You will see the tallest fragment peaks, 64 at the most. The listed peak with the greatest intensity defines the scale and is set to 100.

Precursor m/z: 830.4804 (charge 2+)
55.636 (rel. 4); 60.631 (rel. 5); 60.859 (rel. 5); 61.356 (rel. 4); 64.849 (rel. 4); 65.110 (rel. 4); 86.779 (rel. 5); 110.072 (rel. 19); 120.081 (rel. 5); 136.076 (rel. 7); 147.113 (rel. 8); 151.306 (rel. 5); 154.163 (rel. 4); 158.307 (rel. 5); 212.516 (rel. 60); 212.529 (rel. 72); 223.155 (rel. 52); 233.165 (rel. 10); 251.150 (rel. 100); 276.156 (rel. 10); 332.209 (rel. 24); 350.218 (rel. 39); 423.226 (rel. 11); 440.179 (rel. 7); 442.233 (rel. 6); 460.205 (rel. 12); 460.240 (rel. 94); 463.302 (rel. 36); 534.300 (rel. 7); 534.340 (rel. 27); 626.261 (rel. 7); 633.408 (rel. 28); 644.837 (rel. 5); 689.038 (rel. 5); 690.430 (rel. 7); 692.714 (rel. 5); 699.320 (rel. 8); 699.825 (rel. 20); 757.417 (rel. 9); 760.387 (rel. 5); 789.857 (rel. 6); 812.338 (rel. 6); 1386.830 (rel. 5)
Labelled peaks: {"y1": 147.113, "y2": 276.156, "y4": 460.240, "b2": 251.150, "b3": 350.218, "b4": 463.302, "b5": 534.340, "b6": 633.408, "b7": 690.430, "y4-H2O": 442.233, "b3-H2O": 332.209, "a2": 223.155, "immonium H": 110.072}
Top candidate: HIVIAVGGRPTVPSEK
Est. probability: 99%
Runners-up: n/a
Modified residues: none
Intensity explained: 59%
Backbone bonds with an ion: 9 of 15
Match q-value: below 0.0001
Protein match: Glutathione reductase (CNAG_02399, J9VS68)

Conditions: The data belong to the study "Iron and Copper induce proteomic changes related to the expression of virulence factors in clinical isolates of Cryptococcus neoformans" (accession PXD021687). Derived from Cryptococcus neoformans VNI. The study asks how combined iron and copper exposure changes the cytoplasmic proteome of two clinical isolates of Cryptococcus neoformans var. grubii VNI with high and low pathogenicity. Each isolate was grown in minimal medium with or without 50 µM iron plus 500 µM copper, in four biological replicates, and the conditions were compared by label-free quantitative proteomics. Experimental condition: strain: clinical isolate 2807 (VNI); material: cytoplasmic protein extract of yeast cells; medium: minimal medium. The digest was prepared with trypsin. The instrument used was Q Exactive HF.